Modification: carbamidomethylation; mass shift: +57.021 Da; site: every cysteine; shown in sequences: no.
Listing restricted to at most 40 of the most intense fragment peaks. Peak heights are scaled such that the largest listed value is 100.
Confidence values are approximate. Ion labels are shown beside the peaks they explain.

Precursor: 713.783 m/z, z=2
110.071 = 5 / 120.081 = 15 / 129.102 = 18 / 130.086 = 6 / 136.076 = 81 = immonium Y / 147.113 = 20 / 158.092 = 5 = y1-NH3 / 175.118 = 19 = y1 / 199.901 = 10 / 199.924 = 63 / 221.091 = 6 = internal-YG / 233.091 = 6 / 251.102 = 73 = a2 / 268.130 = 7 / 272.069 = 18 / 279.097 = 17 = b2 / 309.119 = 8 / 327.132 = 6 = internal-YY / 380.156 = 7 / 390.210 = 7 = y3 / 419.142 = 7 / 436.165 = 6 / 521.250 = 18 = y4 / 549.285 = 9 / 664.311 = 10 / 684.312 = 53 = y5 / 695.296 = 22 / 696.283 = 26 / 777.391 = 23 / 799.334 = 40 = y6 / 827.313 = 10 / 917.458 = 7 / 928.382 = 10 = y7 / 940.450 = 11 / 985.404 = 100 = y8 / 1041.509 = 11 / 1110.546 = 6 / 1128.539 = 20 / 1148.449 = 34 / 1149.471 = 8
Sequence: DYYGEDYMTNR
Posterior probability: 0.99
Molecular formula: C61H83N15O23S
Bond coverage: 8 of 10
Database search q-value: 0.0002
Neutral mass: 1425.551 Da
Order taken from the database: D1-Y2, T9-N10
Apparently also in the isolation window: SDPSTYLDSDSLK, 2+, precursor 714.33. Ions: y1 = 147.113; y5 = 549.285; y6 = 664.311; y9 = 1041.509; y10 = 1128.539

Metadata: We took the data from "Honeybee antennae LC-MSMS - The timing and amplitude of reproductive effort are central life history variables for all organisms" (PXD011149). In terms of species, the sample is from Apis mellifera. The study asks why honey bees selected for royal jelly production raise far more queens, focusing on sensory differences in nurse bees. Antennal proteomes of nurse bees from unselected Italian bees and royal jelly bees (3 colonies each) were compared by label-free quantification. Enzyme: trypsin. MS/MS acquired on Q Exactive.